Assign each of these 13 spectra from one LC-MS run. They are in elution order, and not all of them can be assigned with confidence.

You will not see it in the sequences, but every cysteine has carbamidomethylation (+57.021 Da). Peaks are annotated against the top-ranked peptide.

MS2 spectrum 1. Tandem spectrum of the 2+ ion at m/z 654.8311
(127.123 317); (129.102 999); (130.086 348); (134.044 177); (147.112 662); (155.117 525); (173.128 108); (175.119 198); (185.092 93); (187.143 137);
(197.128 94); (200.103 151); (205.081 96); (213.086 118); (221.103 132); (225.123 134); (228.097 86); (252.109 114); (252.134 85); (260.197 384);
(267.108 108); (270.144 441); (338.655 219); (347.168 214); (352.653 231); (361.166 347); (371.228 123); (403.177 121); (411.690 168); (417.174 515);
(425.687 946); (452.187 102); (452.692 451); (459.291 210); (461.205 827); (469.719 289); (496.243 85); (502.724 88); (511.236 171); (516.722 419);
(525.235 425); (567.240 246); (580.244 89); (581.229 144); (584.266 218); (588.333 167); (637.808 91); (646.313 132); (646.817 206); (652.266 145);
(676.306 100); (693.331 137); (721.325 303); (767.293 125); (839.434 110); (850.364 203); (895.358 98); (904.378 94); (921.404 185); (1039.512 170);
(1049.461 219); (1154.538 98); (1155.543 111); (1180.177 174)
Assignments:
| m/z | ion |
|---|---|
| 147.112 | y1 |
| 260.197 | y2 |
| 459.291 | y4 |
| 588.333 | y5 |
| 839.434 | y7 |
| 1039.512 | y9 |
| 1154.538 | y10 |
| 155.117 | b1 |
| 270.144 | b2 |
| 584.266 | b5 |
| 721.325 | b6 |
| 361.166 | b6++ |
| 850.364 | b7 |
| 425.687 | b7++ |
| 921.404 | b8 |
| 461.205 | b8++ |
| 1049.461 | b9 |
| 525.235 | b9++ |
| 129.102 | y1-H2O |
| 130.086 | y1-NH3 |
| 371.228 | y3-NH3 |
| 252.134 | b2-H2O |
| 567.240 | b5-NH3 |
| 352.653 | b6-NH3++ |
| 417.174 | b7-NH3++ |
| 904.378 | b8-NH3 |
| 452.692 | b8-NH3++ |
| 516.722 | b9-NH3++ |
| 127.123 | a1 |
| 693.331 | a6 |
| 646.313 | parent-NH3++ |
| 200.103 | internal AQ |
| 252.109 | internal NH |
| 267.108 | internal HE |
| 452.187 | internal AENH |
| 646.817 | parent-NH3++ 13C |
| 1155.543 | y10 13C |
Proposed sequence: (+26)-KDAENHEAQLK
Certainty: 90%
PTMs: an acetaldehyde adduct on the N-terminus
Residues the ladder does not order: A3-E4

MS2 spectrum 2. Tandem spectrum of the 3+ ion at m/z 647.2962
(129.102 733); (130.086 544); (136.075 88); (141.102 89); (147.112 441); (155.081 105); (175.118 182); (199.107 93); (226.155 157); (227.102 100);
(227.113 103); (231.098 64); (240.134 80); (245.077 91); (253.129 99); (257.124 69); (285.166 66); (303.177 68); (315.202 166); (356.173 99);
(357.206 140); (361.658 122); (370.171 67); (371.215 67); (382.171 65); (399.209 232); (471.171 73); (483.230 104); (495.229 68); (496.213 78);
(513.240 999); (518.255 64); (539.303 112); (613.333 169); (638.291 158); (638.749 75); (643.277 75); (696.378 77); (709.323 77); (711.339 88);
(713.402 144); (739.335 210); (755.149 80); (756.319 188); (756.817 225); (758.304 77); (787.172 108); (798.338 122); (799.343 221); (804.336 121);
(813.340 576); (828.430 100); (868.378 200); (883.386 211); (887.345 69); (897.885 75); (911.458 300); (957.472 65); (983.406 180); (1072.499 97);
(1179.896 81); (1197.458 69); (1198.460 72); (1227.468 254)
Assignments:
| m/z | ion |
|---|---|
| 147.112 | y1 |
| 315.202 | y3 |
| 713.402 | y6 |
| 357.206 | y6++ |
| 828.430 | y7 |
| 957.472 | y8 |
| 1072.499 | y9 |
| 513.240 | b4 |
| 257.124 | b4++ |
| 739.335 | b6 |
| 370.171 | b6++ |
| 868.378 | b7 |
| 983.406 | b8 |
| 1227.468 | b10 |
| 756.319 | b12++ |
| 813.340 | b13++ |
| 129.102 | y1-H2O |
| 130.086 | y1-NH3 |
| 696.378 | y6-NH3 |
| 253.129 | b2-NH3 |
| 382.171 | b3-NH3 |
| 495.229 | b4-H2O |
| 496.213 | b4-NH3 |
| 361.658 | b6-NH3++ |
| 804.336 | b13-H2O++ |
| 711.339 | a6 |
| 199.107 | internal PE-CO |
| 227.102 | internal PE |
| 245.077 | internal ED |
| 285.166 | internal QR |
| 399.209 | internal QRN |
| 471.171 | internal PEED |
| 756.817 | b12++ 13C |
Proposed sequence: (+26)-SRENPEEDEDQRNPAK
Certainty: 90%
PTMs: an acetaldehyde adduct on the N-terminus
Residues the ladder does not order: S1-N4, P5-E6, Q11-R12, P14-A15

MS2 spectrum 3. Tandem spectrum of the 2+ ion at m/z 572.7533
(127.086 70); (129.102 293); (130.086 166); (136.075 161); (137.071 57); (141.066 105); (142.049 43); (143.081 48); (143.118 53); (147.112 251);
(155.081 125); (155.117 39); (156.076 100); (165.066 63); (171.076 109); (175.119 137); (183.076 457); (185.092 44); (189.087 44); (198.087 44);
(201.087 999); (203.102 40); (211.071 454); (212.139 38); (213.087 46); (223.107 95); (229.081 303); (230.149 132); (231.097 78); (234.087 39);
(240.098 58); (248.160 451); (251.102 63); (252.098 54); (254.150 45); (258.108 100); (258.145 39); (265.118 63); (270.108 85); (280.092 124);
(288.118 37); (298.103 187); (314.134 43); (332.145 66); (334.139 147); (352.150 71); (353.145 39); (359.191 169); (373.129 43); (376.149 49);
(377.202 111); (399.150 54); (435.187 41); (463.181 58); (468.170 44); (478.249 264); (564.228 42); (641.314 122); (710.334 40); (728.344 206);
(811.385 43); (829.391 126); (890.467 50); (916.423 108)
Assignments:
| m/z | ion |
|---|---|
| 147.112 | y1 |
| 248.160 | y2 |
| 377.202 | y3 |
| 478.249 | y4 |
| 641.314 | y5 |
| 728.344 | y6 |
| 829.391 | y7 |
| 916.423 | y8 |
| 142.049 | b1 |
| 229.081 | b2 |
| 129.102 | y1-H2O |
| 130.086 | y1-NH3 |
| 230.149 | y2-H2O |
| 359.191 | y3-H2O |
| 710.334 | y6-H2O |
| 811.385 | y7-H2O |
| 211.071 | b2-H2O |
| 298.103 | b3-H2O |
| 399.150 | b4-H2O |
| 201.087 | a2 |
| 288.118 | a3 |
| 171.076 | internal ST-H2O |
| 189.087 | internal ST |
| 203.102 | internal TE-CO |
| 213.087 | internal TE-H2O |
| 223.107 | internal SY-CO |
| 231.097 | internal TE |
| 251.102 | internal SY |
| 265.118 | internal YT |
| 314.134 | internal TET-H2O |
| 332.145 | internal TET |
| 334.139 | internal TSY-H2O |
| 352.150 | internal TSY |
| 136.075 | imm(Y) |
Proposed sequence: (+26)-DSSTSYTETK
Certainty: 90%
PTMs: an acetaldehyde adduct on the N-terminus
Residues the ladder does not order: none

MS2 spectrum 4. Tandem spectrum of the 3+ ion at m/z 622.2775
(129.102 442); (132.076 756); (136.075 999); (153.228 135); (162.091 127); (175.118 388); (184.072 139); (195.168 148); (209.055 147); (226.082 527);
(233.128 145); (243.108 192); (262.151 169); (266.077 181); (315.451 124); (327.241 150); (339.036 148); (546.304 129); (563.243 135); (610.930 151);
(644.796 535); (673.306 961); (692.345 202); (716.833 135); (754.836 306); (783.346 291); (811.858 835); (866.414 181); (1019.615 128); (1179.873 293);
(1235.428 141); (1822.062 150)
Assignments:
| m/z | ion |
|---|---|
| 175.118 | y1 |
| 546.304 | y5 |
| 644.796 | y13++ |
| 673.306 | y14++ |
| 754.836 | y15++ |
| 783.346 | y16++ |
| 811.858 | y17++ |
| 243.108 | b2 |
| 692.345 | y6-NH3 |
| 866.414 | y8-NH3 |
| 226.082 | b2-NH3 |
| 136.075 | imm(Y) |
Proposed sequence: NQGGYGGSSSSSSYGSGR(me)R
Certainty: 35%

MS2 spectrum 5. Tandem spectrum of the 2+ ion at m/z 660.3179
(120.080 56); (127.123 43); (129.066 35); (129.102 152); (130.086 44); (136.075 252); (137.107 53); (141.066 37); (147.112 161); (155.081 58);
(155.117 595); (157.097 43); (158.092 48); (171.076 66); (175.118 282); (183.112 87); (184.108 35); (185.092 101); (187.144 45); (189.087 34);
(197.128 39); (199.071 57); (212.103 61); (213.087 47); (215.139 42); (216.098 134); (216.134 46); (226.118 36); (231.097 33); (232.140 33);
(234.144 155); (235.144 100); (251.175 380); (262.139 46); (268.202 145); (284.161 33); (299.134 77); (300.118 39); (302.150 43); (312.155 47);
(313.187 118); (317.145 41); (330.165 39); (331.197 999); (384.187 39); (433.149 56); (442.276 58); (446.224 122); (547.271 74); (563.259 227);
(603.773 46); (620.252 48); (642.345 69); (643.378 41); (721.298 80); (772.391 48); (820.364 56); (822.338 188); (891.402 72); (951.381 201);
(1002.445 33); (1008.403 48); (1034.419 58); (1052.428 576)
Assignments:
| m/z | ion |
|---|---|
| 175.118 | y1 |
| 563.259 | y4 |
| 822.338 | y7 |
| 951.381 | y8 |
| 1052.428 | y9 |
| 268.202 | b2 |
| 642.345 | b6 |
| 158.092 | y1-NH3 |
| 433.149 | y3-NH3 |
| 1034.419 | y9-H2O |
| 251.175 | b2-NH3 |
Proposed sequence: (+26)-LKTEGSDLCDR
Certainty: 50%

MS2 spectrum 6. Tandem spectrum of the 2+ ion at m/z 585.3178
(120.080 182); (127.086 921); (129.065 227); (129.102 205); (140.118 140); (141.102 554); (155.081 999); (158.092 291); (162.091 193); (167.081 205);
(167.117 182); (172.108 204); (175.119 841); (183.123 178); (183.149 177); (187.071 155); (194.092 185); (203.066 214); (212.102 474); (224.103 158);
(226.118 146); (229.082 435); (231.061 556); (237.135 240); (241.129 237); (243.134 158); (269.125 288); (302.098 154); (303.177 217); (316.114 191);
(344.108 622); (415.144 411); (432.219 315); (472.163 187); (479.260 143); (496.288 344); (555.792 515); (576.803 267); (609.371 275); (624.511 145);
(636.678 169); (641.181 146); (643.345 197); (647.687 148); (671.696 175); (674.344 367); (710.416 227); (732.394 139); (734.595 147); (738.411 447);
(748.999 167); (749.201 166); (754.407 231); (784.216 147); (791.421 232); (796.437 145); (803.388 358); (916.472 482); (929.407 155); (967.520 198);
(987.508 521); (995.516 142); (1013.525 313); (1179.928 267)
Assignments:
| m/z | ion |
|---|---|
| 175.119 | y1 |
| 432.219 | y3 |
| 674.344 | y5 |
| 803.388 | y6 |
| 916.472 | y7 |
| 987.508 | y8 |
| 183.123 | b1 |
| 496.288 | b4 |
| 609.371 | b5 |
| 738.411 | b6 |
| 995.516 | b8 |
| 158.092 | y1-NH3 |
| 237.135 | b2-NH3 |
| 479.260 | b4-NH3 |
| 710.416 | a6 |
| 967.520 | a8 |
| 576.803 | parent-NH3++ |
Proposed sequence: (+26)-RALELEQER
Certainty: 90%
PTMs: an acetaldehyde adduct on the N-terminus
Residues the ladder does not order: Q7-E8

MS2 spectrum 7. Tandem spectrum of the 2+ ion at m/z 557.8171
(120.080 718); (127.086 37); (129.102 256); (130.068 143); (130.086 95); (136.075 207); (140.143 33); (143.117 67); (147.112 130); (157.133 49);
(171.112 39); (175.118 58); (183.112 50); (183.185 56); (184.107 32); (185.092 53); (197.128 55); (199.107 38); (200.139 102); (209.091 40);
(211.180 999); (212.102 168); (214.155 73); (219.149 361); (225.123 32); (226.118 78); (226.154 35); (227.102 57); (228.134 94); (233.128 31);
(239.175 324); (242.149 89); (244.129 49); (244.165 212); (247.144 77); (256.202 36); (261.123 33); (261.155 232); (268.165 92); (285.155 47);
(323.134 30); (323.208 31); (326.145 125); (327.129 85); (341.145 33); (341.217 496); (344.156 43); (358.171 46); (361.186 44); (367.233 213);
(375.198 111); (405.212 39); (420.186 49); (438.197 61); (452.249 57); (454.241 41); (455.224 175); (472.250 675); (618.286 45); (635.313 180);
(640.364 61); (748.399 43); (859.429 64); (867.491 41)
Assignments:
| m/z | ion |
|---|---|
| 147.112 | y1 |
| 261.155 | y2 |
| 375.198 | y3 |
| 472.250 | y4 |
| 635.313 | y5 |
| 748.399 | y6 |
| 239.175 | b2 |
| 367.233 | b3 |
| 129.102 | y1-H2O |
| 130.086 | y1-NH3 |
| 244.129 | y2-NH3 |
| 358.171 | y3-NH3 |
| 454.241 | y4-H2O |
| 455.224 | y4-NH3 |
| 618.286 | y5-NH3 |
| 859.429 | y7-NH3 |
| 211.180 | a2 |
| 184.107 | internal PN-CO |
| 212.102 | internal PN |
| 214.155 | internal LQ-CO |
| 233.128 | internal YP-CO |
| 242.149 | internal LQ |
| 261.123 | internal YP |
| 326.145 | internal PNN |
| 405.212 | internal QLY |
| 136.075 | imm(Y) |
Proposed sequence: (+26)-VLQLYPNNK
Certainty: 90%
PTMs: an acetaldehyde adduct on the N-terminus
Residues the ladder does not order: V1-L2

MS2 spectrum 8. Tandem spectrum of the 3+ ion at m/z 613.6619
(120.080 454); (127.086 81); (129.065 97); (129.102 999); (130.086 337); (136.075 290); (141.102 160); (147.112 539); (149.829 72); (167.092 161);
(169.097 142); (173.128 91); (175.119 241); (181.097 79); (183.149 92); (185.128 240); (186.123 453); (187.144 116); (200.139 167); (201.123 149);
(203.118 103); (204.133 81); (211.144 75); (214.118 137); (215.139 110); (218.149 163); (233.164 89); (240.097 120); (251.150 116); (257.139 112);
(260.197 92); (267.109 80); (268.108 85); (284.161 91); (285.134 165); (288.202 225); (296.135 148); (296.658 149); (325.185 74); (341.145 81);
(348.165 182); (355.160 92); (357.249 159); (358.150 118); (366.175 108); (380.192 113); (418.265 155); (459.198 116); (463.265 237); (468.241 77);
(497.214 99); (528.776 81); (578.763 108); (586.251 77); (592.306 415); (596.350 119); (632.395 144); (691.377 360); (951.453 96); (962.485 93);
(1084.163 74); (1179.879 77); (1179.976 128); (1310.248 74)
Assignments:
| m/z | ion |
|---|---|
| 147.112 | y1 |
| 218.149 | y2 |
| 418.265 | y4 |
| 632.395 | y6 |
| 463.265 | b4 |
| 592.306 | b5 |
| 296.658 | b5++ |
| 691.377 | b6 |
| 951.453 | b8 |
| 129.102 | y1-H2O |
| 130.086 | y1-NH3 |
| 200.139 | y2-H2O |
| 201.123 | y2-NH3 |
| 185.128 | a2 |
| 348.165 | internal HEV-H2O |
| 366.175 | internal HEV |
| 380.192 | internal LHE |
| 497.214 | internal HEVM |
Proposed sequence: (+26)-SVLHEVMEQQTLSIAK
Certainty: 85%
PTMs: an acetaldehyde adduct on the N-terminus
Residues the ladder does not order: S1-H4, M7-E8, T11-L12, S13-I14

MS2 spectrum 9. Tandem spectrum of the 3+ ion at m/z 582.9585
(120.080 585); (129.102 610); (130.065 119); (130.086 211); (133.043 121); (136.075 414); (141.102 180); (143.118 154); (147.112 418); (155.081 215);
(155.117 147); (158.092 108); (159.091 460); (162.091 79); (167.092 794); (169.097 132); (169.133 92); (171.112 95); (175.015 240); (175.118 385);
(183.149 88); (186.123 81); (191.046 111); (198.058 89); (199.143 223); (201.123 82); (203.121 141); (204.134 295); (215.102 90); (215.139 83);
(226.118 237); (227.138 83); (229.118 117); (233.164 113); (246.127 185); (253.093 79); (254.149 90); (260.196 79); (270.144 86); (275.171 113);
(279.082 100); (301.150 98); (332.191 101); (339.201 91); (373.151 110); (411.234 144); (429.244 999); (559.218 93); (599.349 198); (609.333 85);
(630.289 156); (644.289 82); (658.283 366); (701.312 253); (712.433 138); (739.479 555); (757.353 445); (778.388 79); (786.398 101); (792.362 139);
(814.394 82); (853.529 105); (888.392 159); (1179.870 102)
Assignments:
| m/z | ion |
|---|---|
| 147.112 | y1 |
| 204.134 | y2 |
| 275.171 | y3 |
| 332.191 | y4 |
| 429.244 | y5 |
| 599.349 | y7 |
| 712.433 | y8 |
| 155.117 | b1 |
| 270.144 | b2 |
| 559.218 | b4 |
| 658.283 | b5 |
| 757.353 | b6 |
| 888.392 | b7 |
| 129.102 | y1-H2O |
| 130.086 | y1-NH3 |
| 186.123 | y2-H2O |
| 792.362 | b15-NH3++ |
| 630.289 | a5 |
| 226.118 | internal PGA |
| 339.201 | internal LPGA |
| 133.043 | imm(C(cam)) |
Proposed sequence: (+26)-KDCEVVMM(ox)IGLPGAGK
Certainty: 85%
PTMs: an acetaldehyde adduct on the N-terminus and oxidation on M8
Residues the ladder does not order: C3-E4, G10-L11

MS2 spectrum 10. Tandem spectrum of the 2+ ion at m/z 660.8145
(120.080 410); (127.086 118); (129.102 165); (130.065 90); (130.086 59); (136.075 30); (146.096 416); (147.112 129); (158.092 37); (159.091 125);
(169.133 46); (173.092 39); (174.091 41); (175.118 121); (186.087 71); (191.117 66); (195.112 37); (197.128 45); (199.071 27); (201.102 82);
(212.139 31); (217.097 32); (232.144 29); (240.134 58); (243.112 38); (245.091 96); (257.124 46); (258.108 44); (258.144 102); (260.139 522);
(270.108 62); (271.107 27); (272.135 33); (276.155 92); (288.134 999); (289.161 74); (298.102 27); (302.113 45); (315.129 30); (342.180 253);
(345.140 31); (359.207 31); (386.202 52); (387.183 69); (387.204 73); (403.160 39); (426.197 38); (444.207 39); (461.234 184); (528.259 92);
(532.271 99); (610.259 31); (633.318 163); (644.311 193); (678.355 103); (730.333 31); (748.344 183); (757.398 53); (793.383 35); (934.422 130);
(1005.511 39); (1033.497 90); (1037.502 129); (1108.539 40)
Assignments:
| m/z | ion |
|---|---|
| 147.112 | y1 |
| 276.155 | y2 |
| 461.234 | y4 |
| 532.271 | y5 |
| 633.318 | y6 |
| 748.344 | y7 |
| 934.422 | y8 |
| 1033.497 | y9 |
| 174.091 | b1 |
| 288.134 | b2 |
| 387.204 | b3 |
| 129.102 | y1-H2O |
| 130.086 | y1-NH3 |
| 258.144 | y2-H2O |
| 386.202 | y3-H2O |
| 387.183 | y3-NH3 |
| 444.207 | y4-NH3 |
| 730.333 | y7-H2O |
| 271.107 | b2-NH3 |
| 146.096 | a1 |
| 260.139 | a2 |
| 359.207 | a3 |
| 158.092 | internal GQ-CO |
| 173.092 | internal TA |
| 186.087 | internal GQ |
| 257.124 | internal AGQ |
| 258.108 | internal QE |
| 302.113 | internal WD |
| 315.129 | internal GQE |
| 345.140 | internal DTAG |
| 403.160 | internal WDT |
| 120.080 | imm(F) |
| 159.091 | imm(W) |
Proposed sequence: (+26)-FNVWDTAGQEK
Certainty: 85%
PTMs: an acetaldehyde adduct on the N-terminus
Residues the ladder does not order: G8-Q9

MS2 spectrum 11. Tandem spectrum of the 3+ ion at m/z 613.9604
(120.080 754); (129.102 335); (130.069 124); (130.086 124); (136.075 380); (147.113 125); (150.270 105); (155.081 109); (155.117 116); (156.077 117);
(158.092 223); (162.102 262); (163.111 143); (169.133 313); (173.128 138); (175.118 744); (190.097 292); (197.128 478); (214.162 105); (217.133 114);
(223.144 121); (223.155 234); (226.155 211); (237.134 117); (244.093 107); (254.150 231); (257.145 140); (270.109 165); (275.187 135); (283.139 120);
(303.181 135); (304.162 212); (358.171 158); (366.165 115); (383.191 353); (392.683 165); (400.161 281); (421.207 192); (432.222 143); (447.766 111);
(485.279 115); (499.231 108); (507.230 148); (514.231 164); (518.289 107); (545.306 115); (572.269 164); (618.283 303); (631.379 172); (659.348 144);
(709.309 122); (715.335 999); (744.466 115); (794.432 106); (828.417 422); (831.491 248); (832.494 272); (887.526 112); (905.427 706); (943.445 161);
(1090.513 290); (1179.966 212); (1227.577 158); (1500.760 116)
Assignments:
| m/z | ion |
|---|---|
| 175.118 | y1 |
| 304.162 | y2 |
| 618.283 | y5 |
| 715.335 | y6 |
| 358.171 | y6++ |
| 828.417 | y7 |
| 943.445 | y8 |
| 1090.513 | y9 |
| 1227.577 | y10 |
| 254.150 | b2 |
| 383.191 | b3 |
| 514.231 | b4 |
| 158.092 | y1-NH3 |
| 366.165 | b3-NH3 |
| 226.155 | a2 |
| 283.139 | internal PGQ |
| 400.161 | internal HFD |
| 499.231 | internal VHFD |
| 120.080 | imm(F) |
Proposed sequence: (+26)-INEMVHFDLPGQEER
Certainty: 90%
PTMs: an acetaldehyde adduct on the N-terminus
Residues the ladder does not order: I1-N2, G11-E13

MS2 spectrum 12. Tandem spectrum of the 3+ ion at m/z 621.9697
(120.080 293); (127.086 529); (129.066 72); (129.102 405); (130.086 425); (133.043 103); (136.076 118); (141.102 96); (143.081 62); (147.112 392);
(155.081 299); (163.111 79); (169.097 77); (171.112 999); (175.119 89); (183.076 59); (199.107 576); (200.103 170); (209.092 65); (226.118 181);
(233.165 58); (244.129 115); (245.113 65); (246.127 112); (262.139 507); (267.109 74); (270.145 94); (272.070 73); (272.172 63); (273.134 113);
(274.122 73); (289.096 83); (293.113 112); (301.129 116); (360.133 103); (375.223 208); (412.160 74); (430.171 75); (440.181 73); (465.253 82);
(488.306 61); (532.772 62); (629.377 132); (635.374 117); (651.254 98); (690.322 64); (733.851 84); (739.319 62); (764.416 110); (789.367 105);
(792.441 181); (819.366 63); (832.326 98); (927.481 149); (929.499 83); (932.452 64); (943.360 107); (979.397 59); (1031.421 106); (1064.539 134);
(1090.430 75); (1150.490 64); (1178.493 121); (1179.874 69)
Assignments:
| m/z | ion |
|---|---|
| 147.112 | y1 |
| 262.139 | y2 |
| 375.223 | y3 |
| 488.306 | y4 |
| 635.374 | y5 |
| 764.416 | y6 |
| 927.481 | y7 |
| 1064.539 | y8 |
| 532.772 | y8++ |
| 733.851 | y11++ |
| 199.107 | b2 |
| 270.145 | b3 |
| 129.102 | y1-H2O |
| 130.086 | y1-NH3 |
| 244.129 | y2-H2O |
| 245.113 | y2-NH3 |
| 789.367 | y12-NH3++ |
| 171.112 | a2 |
| 932.452 | parent++ |
| 143.081 | internal AA |
| 200.103 | internal AQ |
| 246.127 | internal CL-CO |
| 267.109 | internal EH |
| 273.134 | internal HY-CO |
| 274.122 | internal CL |
| 289.096 | internal QC |
| 293.113 | internal YE |
| 301.129 | internal HY |
| 360.133 | internal AQC |
| 412.160 | internal EHY-H2O |
| 430.171 | internal EHY |
| 440.181 | internal YEF |
| 120.080 | imm(F) |
| 133.043 | imm(C(cam)) |
| 136.076 | imm(Y) |
Proposed sequence: (+26)-TAAQCLEHYEFLLDK
Certainty: 85%
PTMs: an acetaldehyde adduct on the N-terminus
Residues the ladder does not order: T1-A2, C5-E7

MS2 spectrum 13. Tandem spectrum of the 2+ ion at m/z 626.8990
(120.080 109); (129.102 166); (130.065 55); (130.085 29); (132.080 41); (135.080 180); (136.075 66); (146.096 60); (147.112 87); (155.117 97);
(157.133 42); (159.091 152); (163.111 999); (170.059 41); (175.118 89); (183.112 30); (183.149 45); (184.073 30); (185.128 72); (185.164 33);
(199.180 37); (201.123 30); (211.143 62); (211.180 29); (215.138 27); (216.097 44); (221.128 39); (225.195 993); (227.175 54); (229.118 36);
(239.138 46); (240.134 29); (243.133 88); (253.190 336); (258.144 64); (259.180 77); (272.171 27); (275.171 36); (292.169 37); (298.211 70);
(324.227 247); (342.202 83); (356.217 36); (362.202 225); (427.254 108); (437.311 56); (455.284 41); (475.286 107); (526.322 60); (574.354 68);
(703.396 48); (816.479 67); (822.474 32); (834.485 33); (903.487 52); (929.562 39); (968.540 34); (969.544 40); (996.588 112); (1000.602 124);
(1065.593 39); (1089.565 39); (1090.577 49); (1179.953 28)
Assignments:
| m/z | ion |
|---|---|
| 147.112 | y1 |
| 275.171 | y2 |
| 362.202 | y3 |
| 475.286 | y4 |
| 574.354 | y5 |
| 703.396 | y6 |
| 816.479 | y7 |
| 929.562 | y8 |
| 1000.602 | y9 |
| 253.190 | b2 |
| 324.227 | b3 |
| 437.311 | b4 |
| 129.102 | y1-H2O |
| 130.085 | y1-NH3 |
| 258.144 | y2-NH3 |
| 225.195 | a2 |
| 298.211 | internal IAL |
| 342.202 | internal LEV |
| 356.217 | internal LLE |
| 427.254 | internal ALLE |
| 455.284 | internal LLEV |
Proposed sequence: (+26)-LIALLEVLSQK
Certainty: 85%
PTMs: an acetaldehyde adduct on the N-terminus
Residues the ladder does not order: L1-I2

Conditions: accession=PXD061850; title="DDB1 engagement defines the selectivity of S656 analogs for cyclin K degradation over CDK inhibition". The biological source of the sample is Homo sapiens. Conditions of this sample: strain: OCI-AML5; material: cells. The peptides come from proteins digested with trypsin. MS/MS on Q Exactive HF, fragmentation by HCD.